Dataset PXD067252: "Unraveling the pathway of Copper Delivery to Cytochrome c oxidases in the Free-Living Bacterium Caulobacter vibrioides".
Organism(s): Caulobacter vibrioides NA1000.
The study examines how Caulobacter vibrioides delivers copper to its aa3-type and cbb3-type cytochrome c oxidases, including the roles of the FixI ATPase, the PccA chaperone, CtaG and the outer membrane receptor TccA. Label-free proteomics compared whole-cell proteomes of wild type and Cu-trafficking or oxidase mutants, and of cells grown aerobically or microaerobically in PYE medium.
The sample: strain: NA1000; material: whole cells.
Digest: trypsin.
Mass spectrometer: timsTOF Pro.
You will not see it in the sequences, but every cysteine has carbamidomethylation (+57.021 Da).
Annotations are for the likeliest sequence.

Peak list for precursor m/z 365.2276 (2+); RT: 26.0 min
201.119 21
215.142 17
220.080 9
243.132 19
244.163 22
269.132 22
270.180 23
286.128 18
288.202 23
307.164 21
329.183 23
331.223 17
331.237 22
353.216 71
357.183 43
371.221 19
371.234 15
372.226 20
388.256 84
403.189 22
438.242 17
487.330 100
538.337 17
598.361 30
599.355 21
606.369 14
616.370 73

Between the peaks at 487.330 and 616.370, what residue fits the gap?
Observed 129.040, residue mass 129.043, matched to glutamate (E).

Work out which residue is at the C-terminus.
Lysine, i.e. K.

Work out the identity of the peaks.
331.237 y3 +LAK | 388.256 y4 +G | 487.330 y5 +V | 244.163 y5++ | 616.370 y6 +E | 243.132 b2 +LE | 371.234 y4-NH3 | 598.361 y6-H2O | 215.142 a2 | 270.180 int(VGL)

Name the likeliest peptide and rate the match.
* LEVGLAK	95%

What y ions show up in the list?
y3, y4, y5 and y6.

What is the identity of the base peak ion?
Assignment for m/z 487.330: y5, i.e. the last 5 residues (VGLAK), charge 1+.